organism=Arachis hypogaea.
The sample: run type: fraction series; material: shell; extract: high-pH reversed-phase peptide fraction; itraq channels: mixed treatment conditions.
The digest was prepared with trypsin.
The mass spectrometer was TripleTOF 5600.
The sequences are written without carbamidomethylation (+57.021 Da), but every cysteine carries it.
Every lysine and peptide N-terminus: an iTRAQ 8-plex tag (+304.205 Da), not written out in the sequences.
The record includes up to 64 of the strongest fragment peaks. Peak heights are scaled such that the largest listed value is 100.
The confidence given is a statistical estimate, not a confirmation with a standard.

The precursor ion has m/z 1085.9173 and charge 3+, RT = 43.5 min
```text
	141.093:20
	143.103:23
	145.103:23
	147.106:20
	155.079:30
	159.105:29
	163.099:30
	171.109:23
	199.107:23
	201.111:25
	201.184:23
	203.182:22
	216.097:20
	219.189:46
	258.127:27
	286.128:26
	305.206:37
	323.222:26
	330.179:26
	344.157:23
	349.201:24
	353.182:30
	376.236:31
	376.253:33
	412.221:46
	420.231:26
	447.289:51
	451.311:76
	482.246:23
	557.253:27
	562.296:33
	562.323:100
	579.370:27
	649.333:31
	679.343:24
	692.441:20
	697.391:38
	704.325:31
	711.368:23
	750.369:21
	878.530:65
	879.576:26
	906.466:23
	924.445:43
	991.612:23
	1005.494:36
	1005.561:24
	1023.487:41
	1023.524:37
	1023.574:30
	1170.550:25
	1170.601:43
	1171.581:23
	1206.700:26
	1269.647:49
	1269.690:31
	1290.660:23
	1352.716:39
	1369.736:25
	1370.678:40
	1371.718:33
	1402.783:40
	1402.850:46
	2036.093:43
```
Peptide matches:
- AAN[+0.9840]STSSVFVTPTPGMPVSQIWIQK | firm
Matched intensity: 49%
Cleavages seen: 17 of 24
Source protein: Coatomer subunit alpha (Ahy_A09g042704, A0A445BGN3)
Location: 893-917
Protein's organism: Arachis hypogaea
Order not fixed by the main ion series: P12-M16, P17-V18, S19-Q20
Fragment matches: [(451.311, "y1"), (579.370, "y2"), (692.441, "y3"), (878.530, "y4"), (991.612, "y5"), (1206.700, "y7"), (1402.850, "y9"), (376.253, "b1"), (447.289, "b2"), (562.323, "b3"), (649.333, "b4"), (750.369, "b5"), (924.445, "b7"), (1023.524, "b8"), (1170.601, "b9"), (1269.647, "b10"), (1370.678, "b11"), (906.466, "b7-H2O"), (1005.494, "b8-H2O"), (1352.716, "b11-H2O"), (155.079, "internal PG"), (171.109, "internal TP-CO"), (199.107, "internal TP"), (216.097, "internal SQ"), (353.182, "internal PTPG"), (711.368, "internal PVSQIW"), (305.206, "whole tag")]